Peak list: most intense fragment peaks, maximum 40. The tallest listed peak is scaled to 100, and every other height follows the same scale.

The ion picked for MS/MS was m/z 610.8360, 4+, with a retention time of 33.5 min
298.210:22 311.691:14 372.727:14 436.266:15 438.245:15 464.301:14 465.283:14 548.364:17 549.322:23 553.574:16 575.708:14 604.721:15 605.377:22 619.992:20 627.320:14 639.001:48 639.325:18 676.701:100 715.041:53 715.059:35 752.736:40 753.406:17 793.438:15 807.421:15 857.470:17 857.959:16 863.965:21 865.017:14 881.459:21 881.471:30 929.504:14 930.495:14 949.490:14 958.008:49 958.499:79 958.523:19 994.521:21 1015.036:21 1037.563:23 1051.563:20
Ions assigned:
929.50	y16++
619.99	y16+++
958.01	y17++
639.00	y17+++
676.70	y18+++
715.04	y19+++
752.74	y20+++
298.21	b3
857.47	b16++
949.49	y17-NH3++
Assignment: ALLDLGGSPNYKDRRGLTPLFH, 90%
Formula: C110H174N32O31; Precursor mass error: +5.2 ppm; Measured neutral mass: 2439.315 Da; Order not shown by the fragments: A1-L2, G7-G16, L17-H22

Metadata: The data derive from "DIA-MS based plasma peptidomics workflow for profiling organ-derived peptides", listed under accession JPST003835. Species of origin: Mus musculus. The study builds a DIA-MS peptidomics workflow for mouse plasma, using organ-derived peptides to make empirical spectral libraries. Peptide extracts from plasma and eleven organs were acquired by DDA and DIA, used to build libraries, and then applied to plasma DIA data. Sample details: material: hippocampus; extract: endogenous peptide extract. The experiment did not involve protease digestion of the sample. Instrument used: timsTOF HT.